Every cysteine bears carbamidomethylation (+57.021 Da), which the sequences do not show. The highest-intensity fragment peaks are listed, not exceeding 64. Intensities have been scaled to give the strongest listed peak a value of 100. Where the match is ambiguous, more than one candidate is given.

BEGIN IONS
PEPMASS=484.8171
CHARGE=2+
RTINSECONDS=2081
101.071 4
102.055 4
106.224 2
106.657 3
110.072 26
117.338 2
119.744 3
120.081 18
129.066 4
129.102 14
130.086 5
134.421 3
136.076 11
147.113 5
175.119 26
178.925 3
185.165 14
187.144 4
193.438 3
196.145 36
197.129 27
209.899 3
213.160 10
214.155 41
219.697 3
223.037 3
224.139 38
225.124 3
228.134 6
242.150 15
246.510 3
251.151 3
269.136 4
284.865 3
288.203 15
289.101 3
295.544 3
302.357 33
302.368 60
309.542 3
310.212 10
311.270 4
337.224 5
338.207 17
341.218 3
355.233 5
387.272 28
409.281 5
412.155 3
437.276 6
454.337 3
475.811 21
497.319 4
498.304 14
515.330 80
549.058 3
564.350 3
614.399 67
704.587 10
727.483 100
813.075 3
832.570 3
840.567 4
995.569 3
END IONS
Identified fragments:
* 175.119 = y_1 +R
* 288.203 = y_2 +L
* 387.272 = y_3 +V
* 515.330 = y_4 +Q
* 614.399 = y_5 +V
* 727.483 = y_6 +L
* 840.567 = y_7 +L
* 242.150 = b_2 +QL
* 355.233 = b_3 +L
* 497.319 = y_4-H2O
* 498.304 = y_4-NH3
* 224.139 = b_2-H2O
* 225.124 = b_2-NH3
* 337.224 = b_3-H2O
* 338.207 = b_3-NH3
* 437.276 = b_4-NH3
* 564.350 = b_5-H2O
* 101.071 = a_1
* 214.155 = a_2
* 475.811 = prec-H2O^2
* 185.165 = internal-LV-CO
* 213.160 = internal-LV
* 228.134 = internal-VQ
* 341.218 = internal-LVQ
Putative peptide: QLLVQVLR
Probability: 99%
Modifications: none; Calculated monoisotopic mass: 967.6179 Da; Share of listed intensity explained: 61%; Cleavages seen: 7 of 7

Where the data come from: Sample origin: Legionella pneumophila. Protein cleavage by trypsin. Recorded with HCD fragmentation (instrument: Q Exactive).